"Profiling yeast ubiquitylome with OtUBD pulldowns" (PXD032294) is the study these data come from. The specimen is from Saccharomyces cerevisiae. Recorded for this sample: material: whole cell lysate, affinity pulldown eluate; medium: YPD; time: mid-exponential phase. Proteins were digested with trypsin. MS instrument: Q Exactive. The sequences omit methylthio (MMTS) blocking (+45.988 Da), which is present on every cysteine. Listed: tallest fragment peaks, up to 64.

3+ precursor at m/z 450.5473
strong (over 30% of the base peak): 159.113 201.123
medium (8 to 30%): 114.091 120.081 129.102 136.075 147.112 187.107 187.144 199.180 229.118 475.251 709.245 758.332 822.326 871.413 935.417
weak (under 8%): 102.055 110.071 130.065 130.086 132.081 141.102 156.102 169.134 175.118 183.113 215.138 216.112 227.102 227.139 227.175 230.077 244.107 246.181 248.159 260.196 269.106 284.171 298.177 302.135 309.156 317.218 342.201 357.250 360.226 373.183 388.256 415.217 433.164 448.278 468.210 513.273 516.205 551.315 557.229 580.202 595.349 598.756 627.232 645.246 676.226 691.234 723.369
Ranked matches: {"SVDILLEM(ox)CHK": "very high, 99%"}
Mods: oxidation on M8
Molecular formula: C56H96N14O18S3
Calculated monoisotopic mass: 1348.6189 Da
Mass error: +0.9 ppm
Cleavages seen: 9 of 10
Stretches of unproven order: S1-V2
Marked peaks: 102.055 (Imm-E), 110.071 (Imm-H), 129.102 (y1-H2O), 130.086 (y1-NH3), 147.112 (y1), 159.113 (a2), 187.107 (b2), 284.171 (y2), 302.135 (b3), 342.201 (DIL internal), 415.217 (b4), 433.164 (y3), 468.210 (y7^2+), 516.205 (y4-CH4SO), 580.202 (y4), 645.246 (y5-CH4SO), 691.234 (y5-H2O), 709.245 (y5), 758.332 (y6-CH4SO), 822.326 (y6), 871.413 (y7-CH4SO), 935.417 (y7)